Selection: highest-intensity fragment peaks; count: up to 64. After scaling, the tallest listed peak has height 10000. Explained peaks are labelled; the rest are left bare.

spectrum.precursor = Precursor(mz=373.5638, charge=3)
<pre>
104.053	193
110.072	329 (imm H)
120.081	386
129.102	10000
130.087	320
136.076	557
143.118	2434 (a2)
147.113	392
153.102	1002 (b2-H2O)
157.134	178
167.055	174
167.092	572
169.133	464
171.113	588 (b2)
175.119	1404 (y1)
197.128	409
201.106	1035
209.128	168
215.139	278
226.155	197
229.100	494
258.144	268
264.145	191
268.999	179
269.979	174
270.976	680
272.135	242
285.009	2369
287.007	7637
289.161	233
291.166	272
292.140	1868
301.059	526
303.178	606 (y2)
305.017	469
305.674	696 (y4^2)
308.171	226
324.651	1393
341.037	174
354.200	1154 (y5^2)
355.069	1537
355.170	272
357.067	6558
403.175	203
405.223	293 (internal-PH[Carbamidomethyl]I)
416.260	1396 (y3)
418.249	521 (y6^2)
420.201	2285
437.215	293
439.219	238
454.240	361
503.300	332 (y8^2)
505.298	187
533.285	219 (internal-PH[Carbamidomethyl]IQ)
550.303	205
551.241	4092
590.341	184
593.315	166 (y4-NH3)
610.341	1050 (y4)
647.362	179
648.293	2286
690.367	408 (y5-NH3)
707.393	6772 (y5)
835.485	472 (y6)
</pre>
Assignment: LGIKPH[Carbamidomethyl]IQR [very likely, 90%]
Modifications: carbamidomethylation on H6 | Formula: C50H87N17O12 | Theoretical neutral mass: 1117.6720 Da | Observed mass: 1117.670 Da | Stretches of unproven order: none

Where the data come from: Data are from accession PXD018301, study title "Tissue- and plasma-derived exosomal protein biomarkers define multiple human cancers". Species listed for the study: Homo sapiens and Mus musculus. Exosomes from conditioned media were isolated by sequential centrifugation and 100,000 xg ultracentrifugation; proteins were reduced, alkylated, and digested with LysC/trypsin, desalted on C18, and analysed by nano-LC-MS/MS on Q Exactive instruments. Conditions of this sample: strain: Pan02 (pancreatic cancer cell line); material: exosomes from cell culture supernatant; extract: sequential ultracentrifugation, tryptic digest. Protease for the digest: trypsin. Method used for fragmentation: HCD.